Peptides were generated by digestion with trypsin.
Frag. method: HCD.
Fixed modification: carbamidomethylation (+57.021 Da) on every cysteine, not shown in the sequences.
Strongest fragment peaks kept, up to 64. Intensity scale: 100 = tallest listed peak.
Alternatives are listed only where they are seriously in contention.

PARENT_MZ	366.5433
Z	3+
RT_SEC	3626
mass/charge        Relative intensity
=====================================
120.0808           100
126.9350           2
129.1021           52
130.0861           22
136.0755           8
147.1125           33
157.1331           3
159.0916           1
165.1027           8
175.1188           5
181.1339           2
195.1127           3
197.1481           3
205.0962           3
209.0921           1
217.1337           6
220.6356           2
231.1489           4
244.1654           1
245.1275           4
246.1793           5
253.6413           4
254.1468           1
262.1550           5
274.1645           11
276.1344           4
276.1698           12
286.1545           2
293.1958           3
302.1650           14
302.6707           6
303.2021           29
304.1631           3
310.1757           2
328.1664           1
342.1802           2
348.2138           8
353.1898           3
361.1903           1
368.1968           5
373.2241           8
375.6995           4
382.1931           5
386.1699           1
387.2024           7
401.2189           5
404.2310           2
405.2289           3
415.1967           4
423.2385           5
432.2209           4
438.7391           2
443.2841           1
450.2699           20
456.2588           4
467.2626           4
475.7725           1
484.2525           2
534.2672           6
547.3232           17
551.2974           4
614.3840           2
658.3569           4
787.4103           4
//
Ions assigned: immonium F = 120.0808, y1-18 = 129.1021, y1-17 = 130.0861, y1 = 147.1125, int(FG) = 205.0962, int(PF-28) = 217.1337, int(PF) = 245.1275, y2 = 246.1793, y5^2 = 274.1645, int(FQ) = 276.1344, b2 = 276.1698, y3 = 303.2021, int(FGV) = 304.1631, int(PFGV) = 401.2189, int(KFQ) = 404.2310, b3-18 = 405.2289, b3 = 423.2385, y4 = 450.2699, y8-17^2 = 467.2626, y8^2 = 475.7725, b4-17 = 534.2672, y5 = 547.3232, b4 = 551.2974, y6-17 = 658.3569
Sequence: FKFQPFGVK [near certain]
Modifications: none | Error: +1.0 ppm | Intensity explained: 71% | Cleavages seen: 8 of 8 | Protein: Lysosome-associated membrane glycoprotein 5 (LAMP2, A0A2B4SXI4) | Residues: 398-406 | Taxon: Stylophora pistillata | Neutral mass: 1096.608 Da | Order taken from the database: none